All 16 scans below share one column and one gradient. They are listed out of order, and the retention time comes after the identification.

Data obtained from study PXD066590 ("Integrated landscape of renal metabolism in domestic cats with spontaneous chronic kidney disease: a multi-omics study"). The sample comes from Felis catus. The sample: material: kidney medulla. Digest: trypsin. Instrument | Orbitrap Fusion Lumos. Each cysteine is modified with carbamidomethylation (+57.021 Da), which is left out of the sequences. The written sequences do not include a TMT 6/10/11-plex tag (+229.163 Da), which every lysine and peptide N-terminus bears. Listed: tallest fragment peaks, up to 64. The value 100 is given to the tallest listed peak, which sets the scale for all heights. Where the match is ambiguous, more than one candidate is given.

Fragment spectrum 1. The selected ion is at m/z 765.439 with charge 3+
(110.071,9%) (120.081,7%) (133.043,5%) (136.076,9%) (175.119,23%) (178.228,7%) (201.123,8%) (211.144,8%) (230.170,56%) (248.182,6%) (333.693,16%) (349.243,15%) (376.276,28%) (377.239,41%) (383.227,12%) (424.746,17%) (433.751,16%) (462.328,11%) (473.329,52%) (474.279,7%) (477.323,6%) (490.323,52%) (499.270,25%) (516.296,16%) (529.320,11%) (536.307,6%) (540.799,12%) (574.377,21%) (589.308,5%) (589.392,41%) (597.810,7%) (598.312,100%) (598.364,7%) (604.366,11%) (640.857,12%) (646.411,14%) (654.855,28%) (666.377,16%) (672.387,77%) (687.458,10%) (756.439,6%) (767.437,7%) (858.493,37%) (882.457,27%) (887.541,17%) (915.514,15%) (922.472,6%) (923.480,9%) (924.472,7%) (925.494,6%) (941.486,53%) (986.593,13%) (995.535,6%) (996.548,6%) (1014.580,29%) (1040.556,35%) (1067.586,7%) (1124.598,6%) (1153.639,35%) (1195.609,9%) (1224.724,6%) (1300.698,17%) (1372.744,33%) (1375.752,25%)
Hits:
1. GLEHVTVDDLVAEITPK: 99%
Peak annotations:
b9 2+ 598.312
whole tag 230.170
y2 473.329
b10 2+ 654.855
y1 376.276
y3 574.377
y6 887.541
b6-H2O 2+ 424.746
b4 666.377
b6 2+ 433.751
b4 2+ 333.693
b8 2+ 540.799
b5 2+ 383.227
b3 529.320
y4 687.458
b9 1195.609
imm(H) 110.071
b7-H2O 2+ 474.279
b9-H2O 2+ 589.308
Probable second peptide in the scan: FLVGPDGVPLMR, charge 2, m/z 765.44; its peaks: y1 175.119, b2 490.323, y4 516.296, b3 589.392, b4 646.411, y6 672.387, b6 858.493, b7 915.514, y9 941.486, b8 1014.580, y10 1040.556, y11 1153.639, b10 1224.724
RT (min): 141.3

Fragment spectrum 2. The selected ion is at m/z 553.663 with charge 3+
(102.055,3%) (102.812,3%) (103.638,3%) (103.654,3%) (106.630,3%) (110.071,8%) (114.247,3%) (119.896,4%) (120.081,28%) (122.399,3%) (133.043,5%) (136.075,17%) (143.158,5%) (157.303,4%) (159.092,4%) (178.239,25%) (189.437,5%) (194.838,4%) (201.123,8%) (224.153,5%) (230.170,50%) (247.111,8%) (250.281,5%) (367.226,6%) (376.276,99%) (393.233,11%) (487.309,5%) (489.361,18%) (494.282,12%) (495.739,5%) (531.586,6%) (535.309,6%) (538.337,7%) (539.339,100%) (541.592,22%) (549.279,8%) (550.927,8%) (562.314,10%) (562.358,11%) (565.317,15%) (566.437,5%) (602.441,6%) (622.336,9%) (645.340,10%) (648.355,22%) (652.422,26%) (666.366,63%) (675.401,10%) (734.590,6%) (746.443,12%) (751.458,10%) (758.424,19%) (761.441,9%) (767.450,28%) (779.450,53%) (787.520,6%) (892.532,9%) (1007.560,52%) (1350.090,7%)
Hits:
1. YTATLLDIYK: 99%
Peak annotations:
y2 539.339
y1 376.276
b4 666.366
b5 779.450
b7 1007.560
whole tag 230.170
y4 767.450
y3 652.422
b4-H2O 648.355
imm(Y) 136.075
b3 565.317
b2 494.282
b1 393.233
a5 751.458
b6 892.532
b5-H2O 761.441
RT (min): 134.4

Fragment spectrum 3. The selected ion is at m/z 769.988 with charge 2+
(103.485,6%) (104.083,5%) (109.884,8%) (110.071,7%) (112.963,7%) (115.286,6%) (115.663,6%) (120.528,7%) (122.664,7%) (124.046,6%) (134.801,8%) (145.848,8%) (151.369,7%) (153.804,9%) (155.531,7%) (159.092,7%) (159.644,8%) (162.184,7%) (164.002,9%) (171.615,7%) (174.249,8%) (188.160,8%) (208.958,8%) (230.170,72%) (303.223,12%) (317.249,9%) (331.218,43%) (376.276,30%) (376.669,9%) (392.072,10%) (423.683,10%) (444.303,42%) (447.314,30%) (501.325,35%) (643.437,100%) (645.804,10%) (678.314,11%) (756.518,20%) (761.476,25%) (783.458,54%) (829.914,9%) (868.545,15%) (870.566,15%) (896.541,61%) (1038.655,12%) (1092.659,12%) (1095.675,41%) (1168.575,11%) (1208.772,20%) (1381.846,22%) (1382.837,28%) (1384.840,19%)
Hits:
1. TLGPANLPVAK: 99%
Peak annotations:
y4 643.437
whole tag 230.170
b7 896.541
b6 783.458
b1 331.218
b2 444.303
y9 1095.675
b3 501.325
y2 447.314
y1 376.276
precursor-NH3 2+ 761.476
y5 756.518
a7 868.545
y6 870.566
y8 1038.655
a1 303.223
b9 1092.659
RT (min): 93.1

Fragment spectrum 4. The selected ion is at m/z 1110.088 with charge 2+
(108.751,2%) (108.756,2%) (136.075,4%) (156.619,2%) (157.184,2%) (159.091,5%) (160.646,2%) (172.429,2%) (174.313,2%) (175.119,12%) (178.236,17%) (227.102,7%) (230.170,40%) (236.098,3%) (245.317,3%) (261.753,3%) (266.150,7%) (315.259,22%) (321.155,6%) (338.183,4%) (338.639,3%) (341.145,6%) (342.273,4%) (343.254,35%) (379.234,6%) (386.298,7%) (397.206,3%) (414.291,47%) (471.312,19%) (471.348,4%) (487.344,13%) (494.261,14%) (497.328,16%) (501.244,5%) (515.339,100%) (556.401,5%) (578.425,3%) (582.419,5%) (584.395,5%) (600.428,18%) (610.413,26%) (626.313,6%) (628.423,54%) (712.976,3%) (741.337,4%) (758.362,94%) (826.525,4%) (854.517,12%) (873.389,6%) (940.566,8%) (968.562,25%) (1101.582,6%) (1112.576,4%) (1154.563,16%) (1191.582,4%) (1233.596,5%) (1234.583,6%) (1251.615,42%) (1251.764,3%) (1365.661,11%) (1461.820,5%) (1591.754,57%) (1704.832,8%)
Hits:
1. LATLPENPPAIDWAYYR: 99%
Peak annotations:
b3 515.339
y5 758.362
y13 1591.754
b4 628.423
b2 414.291
y10 1251.615
whole tag 230.170
b1 343.254
b4-H2O 610.413
b7 968.562
a1 315.259
a4 600.428
b3-H2O 497.328
y9 1154.563
internal PPAID 494.261
a3 487.344
b6 854.517
y1 175.119
y11 1365.661
y14 1704.832
a7 940.566
internal PPA 266.150
a2 386.298
internal PE 227.102
internal PEN 341.145
y10-NH3 1234.583
y10 2+ 626.313
y2-NH3 321.155
y6 873.389
internal PPAI 379.234
precursor-NH3 2+ 1101.582
b12 1461.820
imm(W) 159.091
y10-H2O 1233.596
y3 501.244
y5-NH3 741.337
a6 826.525
imm(Y) 136.075
y2 338.183
internal PAID 397.206
RT (min): 145.4

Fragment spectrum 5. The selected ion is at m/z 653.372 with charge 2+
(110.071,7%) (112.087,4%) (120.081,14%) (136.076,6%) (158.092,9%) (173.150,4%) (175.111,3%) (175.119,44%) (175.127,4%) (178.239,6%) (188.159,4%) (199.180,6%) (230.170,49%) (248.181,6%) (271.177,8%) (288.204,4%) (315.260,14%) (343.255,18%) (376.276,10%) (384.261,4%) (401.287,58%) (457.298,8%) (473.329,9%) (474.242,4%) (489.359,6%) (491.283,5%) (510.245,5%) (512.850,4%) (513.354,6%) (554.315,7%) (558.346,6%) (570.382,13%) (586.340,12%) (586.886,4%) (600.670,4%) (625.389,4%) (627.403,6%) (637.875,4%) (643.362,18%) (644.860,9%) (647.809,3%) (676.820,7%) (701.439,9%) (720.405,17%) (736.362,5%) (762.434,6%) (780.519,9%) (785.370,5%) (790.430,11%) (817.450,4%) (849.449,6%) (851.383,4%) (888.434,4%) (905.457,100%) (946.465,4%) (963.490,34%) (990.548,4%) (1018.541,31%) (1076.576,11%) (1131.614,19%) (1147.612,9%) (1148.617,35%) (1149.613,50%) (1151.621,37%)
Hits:
1. INEGFDLLR: 99%
Peak annotations:
b6 905.457
y3 401.287
whole tag 230.170
y1 175.119
y8 963.490
b7 1018.541
b1 343.255
b4 643.362
y6 720.405
a1 315.260
imm(F) 120.081
b3 586.340
b5 790.430
precursor-NH3 2+ 644.860
y1-NH3 158.092
y2-NH3 271.177
b2 457.298
y7 849.449
a3 558.346
a5 762.434
a7 990.548
imm(R-NH3) 112.087
b6-NH3 888.434
y3-NH3 384.261
y8-NH3 946.465
y2 288.204
RT (min): 122.2

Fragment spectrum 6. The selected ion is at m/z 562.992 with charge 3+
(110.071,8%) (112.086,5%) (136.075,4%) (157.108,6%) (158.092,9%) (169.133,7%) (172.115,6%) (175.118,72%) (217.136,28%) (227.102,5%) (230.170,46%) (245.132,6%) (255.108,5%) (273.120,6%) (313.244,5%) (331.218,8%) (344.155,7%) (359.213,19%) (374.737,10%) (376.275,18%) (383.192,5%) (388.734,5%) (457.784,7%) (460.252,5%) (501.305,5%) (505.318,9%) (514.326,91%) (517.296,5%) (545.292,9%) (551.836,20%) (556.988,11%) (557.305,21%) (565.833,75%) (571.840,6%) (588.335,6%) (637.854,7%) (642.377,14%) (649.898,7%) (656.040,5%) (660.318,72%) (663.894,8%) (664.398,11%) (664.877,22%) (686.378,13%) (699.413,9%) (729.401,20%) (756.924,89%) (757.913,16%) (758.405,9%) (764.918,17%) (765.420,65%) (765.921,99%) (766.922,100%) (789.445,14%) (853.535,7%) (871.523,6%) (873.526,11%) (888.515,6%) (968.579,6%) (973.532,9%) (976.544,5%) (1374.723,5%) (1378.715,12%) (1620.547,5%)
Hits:
1. EWDLKPVADR: 99%
Peak annotations:
y7 2+ 514.326
b9 2+ 756.924
b5 2+ 565.833
y1 175.118
b3 660.318
whole tag 230.170
y9 2+ 664.877
y5 557.305
b1 359.213
precursor-H2O 3+ 556.988
b7 2+ iso1 664.398
b2 545.292
y7-H2O 2+ 505.318
y1-NH3 158.092
b8 2+ 699.413
b7 2+ 663.894
a1 331.218
y6 2+ 457.784
y3-NH3 344.155
y8 2+ 571.840
y2-NH3 273.120
y1-H2O 157.108
internal PVAD 383.192
y4 460.252
a2 517.296
imm(R-NH3) 112.086
RT (min): 62.8

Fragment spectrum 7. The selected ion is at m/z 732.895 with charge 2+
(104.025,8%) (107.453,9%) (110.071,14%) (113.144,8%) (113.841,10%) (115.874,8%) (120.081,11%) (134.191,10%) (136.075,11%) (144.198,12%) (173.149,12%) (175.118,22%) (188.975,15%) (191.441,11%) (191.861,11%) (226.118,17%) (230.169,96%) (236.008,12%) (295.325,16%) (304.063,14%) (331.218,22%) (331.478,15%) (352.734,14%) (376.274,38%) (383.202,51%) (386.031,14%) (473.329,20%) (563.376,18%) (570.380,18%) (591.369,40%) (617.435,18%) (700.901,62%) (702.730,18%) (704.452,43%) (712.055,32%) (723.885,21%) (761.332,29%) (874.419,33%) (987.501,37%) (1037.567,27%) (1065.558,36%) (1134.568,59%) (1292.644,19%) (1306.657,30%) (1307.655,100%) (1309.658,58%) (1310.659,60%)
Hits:
1. TFLLNSCPQR: 99%
Peak annotations:
whole tag 230.169
y9 1134.568
y3-NH3 383.202
b4 704.452
b3 591.369
y8 987.501
b7 1065.558
y7 874.419
y6 761.332
a7 1037.567
y1 175.118
b1 331.218
precursor-H2O 2+ 723.885
a3 563.376
imm(F) 120.081
RT (min): 64.7

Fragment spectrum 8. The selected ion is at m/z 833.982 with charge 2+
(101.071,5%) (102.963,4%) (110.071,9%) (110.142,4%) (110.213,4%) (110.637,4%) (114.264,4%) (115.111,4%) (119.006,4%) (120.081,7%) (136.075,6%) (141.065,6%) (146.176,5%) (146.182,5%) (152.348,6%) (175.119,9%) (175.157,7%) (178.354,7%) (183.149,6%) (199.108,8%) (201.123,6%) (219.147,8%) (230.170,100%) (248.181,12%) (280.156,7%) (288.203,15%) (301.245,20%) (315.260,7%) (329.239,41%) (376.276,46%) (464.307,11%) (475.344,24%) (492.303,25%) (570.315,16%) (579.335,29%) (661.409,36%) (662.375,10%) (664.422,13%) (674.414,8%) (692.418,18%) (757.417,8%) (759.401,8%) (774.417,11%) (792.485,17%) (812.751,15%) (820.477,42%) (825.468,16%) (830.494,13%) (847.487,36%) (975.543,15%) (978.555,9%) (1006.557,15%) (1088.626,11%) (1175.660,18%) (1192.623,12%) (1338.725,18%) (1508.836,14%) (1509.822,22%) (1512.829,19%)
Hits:
1. VYSLQWGEVK: 99%
Peak annotations:
whole tag 230.170
y1 376.276
b5 820.477
b1 329.239
y5 847.487
y4 661.409
b3 579.335
b2 492.303
y2 475.344
a1 301.245
y8 1175.660
b4 692.418
y9 1338.725
a5 792.485
precursor-NH3 2+ 825.468
b6 1006.557
y6 975.543
a4 664.422
b8 1192.623
y7 1088.626
a2 464.307
a6 978.555
b4-H2O 674.414
internal SL 201.123
imm(Y) 136.075
imm(Q) 101.071
RT (min): 120.5

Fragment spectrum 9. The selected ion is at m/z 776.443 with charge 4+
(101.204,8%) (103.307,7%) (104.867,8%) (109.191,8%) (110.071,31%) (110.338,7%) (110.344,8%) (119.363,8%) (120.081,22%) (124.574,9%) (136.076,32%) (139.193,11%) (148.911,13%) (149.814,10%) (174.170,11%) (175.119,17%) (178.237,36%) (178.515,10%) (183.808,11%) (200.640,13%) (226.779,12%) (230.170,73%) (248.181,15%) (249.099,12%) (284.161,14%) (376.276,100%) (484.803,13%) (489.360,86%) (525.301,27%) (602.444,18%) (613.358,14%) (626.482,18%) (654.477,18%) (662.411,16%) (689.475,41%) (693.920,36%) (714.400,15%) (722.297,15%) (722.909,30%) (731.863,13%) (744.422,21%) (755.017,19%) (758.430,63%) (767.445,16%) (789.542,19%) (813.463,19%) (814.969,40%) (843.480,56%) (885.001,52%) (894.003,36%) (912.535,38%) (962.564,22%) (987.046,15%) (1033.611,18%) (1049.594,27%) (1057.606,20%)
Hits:
1. EVANAVVHPLGQALGTPSVAGSESLLK: 99%
Peak annotations:
y1 376.276
y2 489.360
whole tag 230.170
b13 2+ 758.430
b15 2+ 843.480
b16-H2O 2+ 885.001
y4 689.475
b14 2+ 814.969
b7 912.535
b16 2+ 894.003
imm(H) 110.071
b12 2+ 722.909
b8 1049.594
b8 2+ 525.301
y7 962.564
b6 813.463
y8 1033.611
y3 602.444
b5 714.400
internal PSV 284.161
RT (min): 129.5

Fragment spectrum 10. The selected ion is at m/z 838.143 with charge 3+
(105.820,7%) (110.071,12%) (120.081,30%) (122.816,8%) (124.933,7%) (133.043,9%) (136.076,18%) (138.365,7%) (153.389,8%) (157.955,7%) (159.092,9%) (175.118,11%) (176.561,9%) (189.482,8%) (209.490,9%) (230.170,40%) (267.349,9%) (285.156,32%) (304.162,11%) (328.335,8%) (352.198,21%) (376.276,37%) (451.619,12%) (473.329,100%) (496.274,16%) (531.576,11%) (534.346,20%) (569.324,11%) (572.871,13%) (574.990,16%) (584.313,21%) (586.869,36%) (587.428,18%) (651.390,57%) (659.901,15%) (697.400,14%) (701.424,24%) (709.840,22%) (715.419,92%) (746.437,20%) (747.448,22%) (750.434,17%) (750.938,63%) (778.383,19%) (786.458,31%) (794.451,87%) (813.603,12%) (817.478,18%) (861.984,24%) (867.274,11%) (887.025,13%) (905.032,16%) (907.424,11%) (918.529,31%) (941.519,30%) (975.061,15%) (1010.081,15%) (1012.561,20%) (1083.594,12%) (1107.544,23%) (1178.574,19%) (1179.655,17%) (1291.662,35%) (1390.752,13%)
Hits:
1. KLLETEEQAAFPLGGTPPR: 99%
Peak annotations:
b8 2+ 715.419
y8 794.451
b9 2+ 750.938
b7 2+ 651.390
whole tag 230.170
b6 2+ 586.869
b10 2+ 786.458
y9 941.519
imm(F) 120.081
y6 584.313
y3-NH3 352.198
y10 1012.561
b1 587.428
y7 697.400
y11 1083.594
b3 813.603
y1 175.118
RT (min): 114.8

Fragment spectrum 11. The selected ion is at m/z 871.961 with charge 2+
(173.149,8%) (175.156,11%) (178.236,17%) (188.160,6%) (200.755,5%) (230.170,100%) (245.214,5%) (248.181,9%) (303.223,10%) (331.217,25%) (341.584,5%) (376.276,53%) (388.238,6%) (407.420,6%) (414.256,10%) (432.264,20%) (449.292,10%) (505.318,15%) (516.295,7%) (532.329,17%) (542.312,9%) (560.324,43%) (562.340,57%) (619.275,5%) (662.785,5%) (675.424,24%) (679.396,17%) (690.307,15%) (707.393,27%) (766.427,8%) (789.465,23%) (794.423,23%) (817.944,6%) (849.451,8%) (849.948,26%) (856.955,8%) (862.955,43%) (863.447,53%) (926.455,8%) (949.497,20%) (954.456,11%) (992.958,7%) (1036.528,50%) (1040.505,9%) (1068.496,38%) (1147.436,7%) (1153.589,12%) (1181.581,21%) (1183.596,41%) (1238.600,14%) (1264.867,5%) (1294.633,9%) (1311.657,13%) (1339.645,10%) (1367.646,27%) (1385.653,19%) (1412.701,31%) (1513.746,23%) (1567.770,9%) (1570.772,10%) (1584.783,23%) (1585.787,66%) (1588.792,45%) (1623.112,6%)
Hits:
1. TTQFSCNLGEK: 99%
Peak annotations:
whole tag 230.170
y3 562.340
y1 376.276
precursor-NH3 2+ 863.447
y7 1036.528
b3 560.324
precursor-H2O 2+ 862.955
y8 1183.596
b7 1068.496
y10 1412.701
b10 1367.646
b4 707.393
b1 331.217
y4 675.424
b5 794.423
y5 789.465
b8 1181.581
y6 949.497
b2 432.264
a3 532.329
a4 679.396
y2 505.318
b9 1238.600
y9 1311.657
a8 1153.589
b6 954.456
a10 1339.645
a1 303.223
b2-H2O 414.256
y9-NH3 1294.633
b3-H2O 542.312
a7 1040.505
a6 926.455
a5 766.427
RT (min): 50.1

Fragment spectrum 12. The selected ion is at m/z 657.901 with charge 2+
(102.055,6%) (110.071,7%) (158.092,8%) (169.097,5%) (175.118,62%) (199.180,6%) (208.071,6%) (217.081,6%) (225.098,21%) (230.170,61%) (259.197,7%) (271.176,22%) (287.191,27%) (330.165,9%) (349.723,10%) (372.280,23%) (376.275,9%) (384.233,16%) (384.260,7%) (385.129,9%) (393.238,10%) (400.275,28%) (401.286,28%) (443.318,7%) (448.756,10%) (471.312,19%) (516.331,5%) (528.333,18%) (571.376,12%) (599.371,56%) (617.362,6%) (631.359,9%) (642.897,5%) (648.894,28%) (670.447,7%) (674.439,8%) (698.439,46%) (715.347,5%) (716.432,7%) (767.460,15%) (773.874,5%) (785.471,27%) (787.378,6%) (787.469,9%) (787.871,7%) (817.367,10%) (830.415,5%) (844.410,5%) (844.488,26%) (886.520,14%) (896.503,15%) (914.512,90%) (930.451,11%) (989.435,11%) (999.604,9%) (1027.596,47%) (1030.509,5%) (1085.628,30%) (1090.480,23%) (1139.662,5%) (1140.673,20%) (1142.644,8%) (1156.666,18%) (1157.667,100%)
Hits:
1. GLAGAVSELLR: 99%
Peak annotations:
b8 914.512
y1 175.118
whole tag 230.170
b5 599.371
b9 1027.596
b6 698.439
b2 400.275
precursor-H2O 2+ 648.894
y3 401.286
b7 785.471
b1 287.191
y8 844.488
a2 372.280
y2-NH3 271.176
b10 1140.673
b3 471.312
b4 528.333
b7-H2O 767.460
b8-H2O 896.503
a8 886.520
a5 571.376
y7 787.469
a9 999.604
internal SEL 330.165
y1-NH3 158.092
y3-NH3 384.260
a6 670.447
a3 443.318
y6 716.432
a1 259.197
y5 617.362
imm(E) 102.055
internal SE 217.081
RT (min): 133.2

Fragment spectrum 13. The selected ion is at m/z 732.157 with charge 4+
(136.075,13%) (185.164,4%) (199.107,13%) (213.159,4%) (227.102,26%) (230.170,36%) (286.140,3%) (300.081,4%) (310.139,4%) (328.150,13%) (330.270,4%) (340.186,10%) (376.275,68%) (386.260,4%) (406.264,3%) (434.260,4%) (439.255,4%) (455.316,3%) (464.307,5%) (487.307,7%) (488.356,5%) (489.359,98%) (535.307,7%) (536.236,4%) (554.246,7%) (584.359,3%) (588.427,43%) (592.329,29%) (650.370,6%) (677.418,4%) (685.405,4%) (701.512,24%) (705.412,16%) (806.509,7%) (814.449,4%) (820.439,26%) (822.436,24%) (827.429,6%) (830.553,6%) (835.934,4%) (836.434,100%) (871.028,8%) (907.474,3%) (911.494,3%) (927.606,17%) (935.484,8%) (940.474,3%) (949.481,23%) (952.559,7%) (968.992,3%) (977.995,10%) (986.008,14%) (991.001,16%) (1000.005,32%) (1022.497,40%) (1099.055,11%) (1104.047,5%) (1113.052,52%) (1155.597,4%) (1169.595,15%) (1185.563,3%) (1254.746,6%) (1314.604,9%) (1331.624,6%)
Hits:
1. GFTGIDSDYEKPETPELVLK: 99%
Peak annotations:
b11 2+ 836.434
y2 489.359
y1 376.275
b16 2+ 1113.052
y3 588.427
b8 1022.497
whole tag 230.170
b14 2+ 1000.005
b4 592.329
b6 820.439
internal PE 227.102
y4 701.512
b13 2+ 949.481
y6 927.606
b5 705.412
b14-H2O 2+ 991.001
b17 2+ 1169.595
internal TP 199.107
internal PET 328.150
imm(Y) 136.075
internal PEL 340.186
b10 1314.604
y11 2+ 871.028
b3 535.307
y12 2+ 952.559
y10 2+ 806.509
internal PETPE 554.246
internal EK 487.307
y5 830.553
internal YEK 650.370
b11-H2O 2+ 827.429
y9 1254.746
y6 2+ 464.307
b16-H2O 2+ 1104.047
b2 434.260
internal LV-CO 185.164
internal PET-H2O 310.139
a5 677.418
internal LV 213.159
internal PELV 439.255
internal KPET 685.405
internal EKP 584.359
a2 406.264
b9 1185.563
internal GID 286.140
b7 907.474
b13-H2O 2+ 940.474
internal KP 455.316
RT (min): 130.0

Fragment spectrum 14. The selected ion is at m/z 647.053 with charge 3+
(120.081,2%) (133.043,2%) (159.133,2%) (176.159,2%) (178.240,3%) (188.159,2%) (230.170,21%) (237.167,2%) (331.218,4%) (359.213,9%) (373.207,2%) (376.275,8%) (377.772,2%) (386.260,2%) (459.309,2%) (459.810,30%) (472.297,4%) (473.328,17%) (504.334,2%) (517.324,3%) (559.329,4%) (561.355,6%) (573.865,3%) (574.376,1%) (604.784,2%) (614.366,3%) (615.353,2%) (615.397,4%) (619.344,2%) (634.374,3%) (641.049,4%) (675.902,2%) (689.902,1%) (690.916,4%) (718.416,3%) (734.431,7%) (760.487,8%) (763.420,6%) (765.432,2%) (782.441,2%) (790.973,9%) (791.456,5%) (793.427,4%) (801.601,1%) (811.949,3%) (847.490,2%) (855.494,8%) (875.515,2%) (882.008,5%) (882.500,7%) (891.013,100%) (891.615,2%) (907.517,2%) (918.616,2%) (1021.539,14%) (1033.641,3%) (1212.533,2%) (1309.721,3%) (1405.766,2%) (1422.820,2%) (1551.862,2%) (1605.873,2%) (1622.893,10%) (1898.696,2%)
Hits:
1. ELSSFIDKGQK: 99%
Peak annotations:
y4 2+ 459.810
whole tag 230.170
b7 1021.539
y10 2+ 790.973
b1 359.213
y1 376.275
y9 2+ 734.431
y3 561.355
b2 472.297
b5 793.427
precursor-H2O 3+ 641.049
a1 331.218
y8 2+ 690.916
b3 559.329
y5 2+ 517.324
y5 1033.641
y6 2+ 573.865
b9 2+ 718.416
b10 2+ 782.441
a5 765.432
imm(F) 120.081
y2 504.334
y4 918.616
b8 2+ 689.902
RT (min): 84.0

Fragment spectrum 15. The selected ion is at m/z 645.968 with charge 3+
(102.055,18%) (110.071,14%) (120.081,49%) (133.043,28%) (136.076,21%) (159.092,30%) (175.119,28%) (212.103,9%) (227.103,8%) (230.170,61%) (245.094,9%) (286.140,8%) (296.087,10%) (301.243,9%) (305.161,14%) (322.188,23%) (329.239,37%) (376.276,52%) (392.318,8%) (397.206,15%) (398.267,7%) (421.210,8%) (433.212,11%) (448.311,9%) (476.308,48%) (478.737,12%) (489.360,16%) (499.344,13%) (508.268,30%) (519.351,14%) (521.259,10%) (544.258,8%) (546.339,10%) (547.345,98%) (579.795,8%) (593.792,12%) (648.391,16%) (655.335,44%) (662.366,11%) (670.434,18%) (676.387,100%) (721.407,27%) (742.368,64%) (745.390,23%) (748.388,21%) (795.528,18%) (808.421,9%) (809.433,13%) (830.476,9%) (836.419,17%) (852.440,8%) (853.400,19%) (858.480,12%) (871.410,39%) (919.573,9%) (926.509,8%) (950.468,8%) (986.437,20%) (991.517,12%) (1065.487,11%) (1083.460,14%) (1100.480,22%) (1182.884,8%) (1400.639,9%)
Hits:
1. VFAECNDESFWFR: 99%
Peak annotations:
b4 676.387
b3 547.345
y5 742.368
whole tag 230.170
imm(F) 120.081
b2 476.308
y4 655.335
y6 871.410
b1 329.239
imm(W) 159.092
y3 508.268
imm(C(cam)) 133.043
y1 175.119
y2 322.188
y8 1100.480
y7 986.437
y6-H2O 853.400
imm(E) 102.055
b5 836.419
a4 648.391
a3 519.351
y8-NH3 1083.460
y2-NH3 305.161
b7 1065.487
a1 301.243
a2 448.311
a5 808.421
b6 950.468
RT (min): 143.7

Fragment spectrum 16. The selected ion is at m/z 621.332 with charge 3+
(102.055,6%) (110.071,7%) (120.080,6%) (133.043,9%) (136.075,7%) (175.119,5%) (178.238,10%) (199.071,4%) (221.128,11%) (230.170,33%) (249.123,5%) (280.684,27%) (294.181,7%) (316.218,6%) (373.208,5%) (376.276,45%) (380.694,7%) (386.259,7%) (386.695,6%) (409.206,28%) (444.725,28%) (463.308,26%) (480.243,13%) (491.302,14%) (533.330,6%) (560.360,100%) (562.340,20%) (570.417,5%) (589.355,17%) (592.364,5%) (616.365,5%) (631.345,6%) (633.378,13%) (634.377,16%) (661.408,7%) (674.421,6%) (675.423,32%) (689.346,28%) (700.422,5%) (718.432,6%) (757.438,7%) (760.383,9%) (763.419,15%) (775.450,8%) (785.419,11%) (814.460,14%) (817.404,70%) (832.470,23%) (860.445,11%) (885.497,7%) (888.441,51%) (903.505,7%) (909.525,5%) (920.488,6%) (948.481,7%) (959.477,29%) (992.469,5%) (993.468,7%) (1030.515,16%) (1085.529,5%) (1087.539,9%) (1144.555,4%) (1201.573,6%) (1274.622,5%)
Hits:
1. TWGDAGAAAGGGTPSK: 99%
Peak annotations:
y3 560.360
b6 817.404
b7 888.441
y1 376.276
whole tag 230.170
b8 959.477
b4 689.346
y3 2+ 280.684
y2 463.308
y7 832.470
b9 1030.515
y7-H2O 814.460
a7 860.445
b10 1087.539
b5 760.383
y6 775.450
y6-H2O 757.438
y4 661.408
y8-H2O 885.497
y8 903.505
b12 1201.573
y5 718.432
y5-H2O 700.422
b11 1144.555
RT (min): 44.0